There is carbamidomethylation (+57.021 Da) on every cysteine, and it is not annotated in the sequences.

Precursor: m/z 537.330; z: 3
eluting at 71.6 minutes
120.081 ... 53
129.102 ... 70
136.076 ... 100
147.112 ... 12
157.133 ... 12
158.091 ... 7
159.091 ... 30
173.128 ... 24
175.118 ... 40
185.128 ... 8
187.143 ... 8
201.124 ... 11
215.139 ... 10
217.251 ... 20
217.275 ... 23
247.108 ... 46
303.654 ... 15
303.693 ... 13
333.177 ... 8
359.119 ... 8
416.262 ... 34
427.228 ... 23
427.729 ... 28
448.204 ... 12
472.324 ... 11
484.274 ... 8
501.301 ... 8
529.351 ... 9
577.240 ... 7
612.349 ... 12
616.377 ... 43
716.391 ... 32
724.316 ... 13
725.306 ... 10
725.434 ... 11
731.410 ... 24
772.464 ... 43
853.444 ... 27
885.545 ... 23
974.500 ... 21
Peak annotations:
- y1 +R, 175.118
- y4 +AVA, 416.262
- y5 +I, 529.351
- y6 +S, 616.377
- y8 +GV, 772.464
- y9 +L, 885.545
- b7, 612.349
- b8 +I, 725.434
- y1-NH3, 158.091
Suggested sequence: GKLGANAILGVSIAVAR, probability 0.90
Chemical formula: C71H128N22O20 | Calculated monoisotopic mass: 1608.9675 Da | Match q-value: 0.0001 | Source protein: Enolase (eno, Q8DTS9) | Location: 104-120 | Taxon: Streptococcus mutans | Residues the ladder does not order: G1-A7, G10-V11, A14-A16

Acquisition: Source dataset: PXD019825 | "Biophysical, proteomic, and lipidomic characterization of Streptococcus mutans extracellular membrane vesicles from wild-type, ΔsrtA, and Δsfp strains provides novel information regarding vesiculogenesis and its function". Source species: Streptococcus mutans serotype C. Peptides were generated by digestion with trypsin. The spectra were recorded on Q Exactive HF.